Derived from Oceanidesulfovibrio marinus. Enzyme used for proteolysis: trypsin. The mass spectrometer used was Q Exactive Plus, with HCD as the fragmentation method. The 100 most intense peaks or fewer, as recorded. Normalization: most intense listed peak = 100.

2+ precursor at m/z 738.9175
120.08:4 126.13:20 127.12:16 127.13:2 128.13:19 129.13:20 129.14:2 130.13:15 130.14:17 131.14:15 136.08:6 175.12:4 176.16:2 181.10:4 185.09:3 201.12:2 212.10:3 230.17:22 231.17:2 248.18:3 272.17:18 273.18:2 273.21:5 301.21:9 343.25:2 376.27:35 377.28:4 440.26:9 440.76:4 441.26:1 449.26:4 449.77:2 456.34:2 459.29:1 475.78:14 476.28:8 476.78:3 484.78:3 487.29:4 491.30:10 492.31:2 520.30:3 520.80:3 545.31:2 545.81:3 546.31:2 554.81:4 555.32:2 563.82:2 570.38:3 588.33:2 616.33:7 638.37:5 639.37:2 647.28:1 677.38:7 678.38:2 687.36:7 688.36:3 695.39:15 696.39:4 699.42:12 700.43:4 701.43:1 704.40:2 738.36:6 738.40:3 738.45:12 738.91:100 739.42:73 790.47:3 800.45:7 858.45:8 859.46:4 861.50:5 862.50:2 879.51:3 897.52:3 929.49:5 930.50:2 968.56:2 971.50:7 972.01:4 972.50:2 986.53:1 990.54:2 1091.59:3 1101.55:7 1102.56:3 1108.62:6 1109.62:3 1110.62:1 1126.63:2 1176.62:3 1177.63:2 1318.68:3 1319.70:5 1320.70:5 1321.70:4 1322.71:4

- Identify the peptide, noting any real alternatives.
  (+229.16)-AWEALWDK(+229.16) (secure)

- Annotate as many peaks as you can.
  738.91 precursor 2+ | 739.42 precursor 2+ isotope | 376.27 y1 | 230.17 tag ion | 126.13 reporter ion | 129.13 reporter ion | 128.13 reporter ion | 130.14 reporter ion | 127.12 reporter ion | 131.14 reporter ion | 130.13 reporter ion | 491.30 y2 | 301.21 b1 | 1101.55 b7 | 687.36 b4 | 677.38 y3 | 616.33 b3 | 800.45 b5 | 273.21 a1 | 861.50 y5 | 377.28 y1 isotope | 487.29 b2 | 790.47 y4 | 1176.62 y7 | 1102.56 b7 isotope | 1177.63 y7 isotope | 990.54 y6 | 231.17 tag ion isotope | 862.50 y5 isotope | 678.38 y3 isotope | 127.13 reporter ion | 129.14 reporter ion | 492.31 y2 isotope | 588.33 a3 | 986.53 b6 | 459.29 a2